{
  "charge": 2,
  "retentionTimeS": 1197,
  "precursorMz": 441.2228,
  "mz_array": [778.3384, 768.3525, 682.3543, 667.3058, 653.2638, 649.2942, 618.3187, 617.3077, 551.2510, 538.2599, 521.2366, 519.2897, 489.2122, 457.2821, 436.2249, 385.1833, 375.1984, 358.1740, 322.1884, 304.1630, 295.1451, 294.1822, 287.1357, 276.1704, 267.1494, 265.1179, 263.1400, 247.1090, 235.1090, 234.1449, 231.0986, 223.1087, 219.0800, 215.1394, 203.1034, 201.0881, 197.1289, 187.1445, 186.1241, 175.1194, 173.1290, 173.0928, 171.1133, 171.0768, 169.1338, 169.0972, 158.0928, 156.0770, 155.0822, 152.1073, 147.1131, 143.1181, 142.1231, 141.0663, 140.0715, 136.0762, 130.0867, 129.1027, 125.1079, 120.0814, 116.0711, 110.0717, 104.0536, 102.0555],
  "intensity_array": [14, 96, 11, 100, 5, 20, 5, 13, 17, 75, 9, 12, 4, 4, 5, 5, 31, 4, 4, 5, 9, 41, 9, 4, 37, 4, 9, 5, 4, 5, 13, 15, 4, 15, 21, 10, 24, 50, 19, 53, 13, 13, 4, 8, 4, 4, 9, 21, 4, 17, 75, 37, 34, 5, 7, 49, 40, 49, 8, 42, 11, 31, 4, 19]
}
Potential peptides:
1) LTEYAER (0.99)
Chemical formula: C38H60N10O14; Monoisotopic mass: 880.4290 Da; Error: +2.3 ppm; Share of listed intensity explained: 48%; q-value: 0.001; Order taken from the database: none
Explained peaks: {"102.0555": "imm. E", "136.0762": "imm. Y", "158.0928": "y1-17", "173.0928": "int AE-28", "175.1194": "y1", "187.1445": "a2", "197.1289": "b2-18", "201.0881": "int AE", "203.1034": "int TE-28", "215.1394": "b2", "231.0986": "int TE", "235.1090": "int YA", "287.1357": "y2-17", "304.1630": "y2", "358.1740": "y3-17", "375.1984": "y3", "521.2366": "y4-17", "538.2599": "y4", "649.2942": "y5-18", "667.3058": "y5", "768.3525": "y6"}

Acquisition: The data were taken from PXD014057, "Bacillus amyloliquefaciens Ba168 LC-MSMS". Sample origin: Bacillus amyloliquefaciens. Experimental condition: strain: Ba168 (CGMCC 6462); material: culture supernatant proteins; medium: inorganic nitrogen medium (glucose, ammonium sulfate); time: 72 h; extract: ammonium sulfate precipitate, tryptic digest. Digested with trypsin. Instrument: Q Exactive.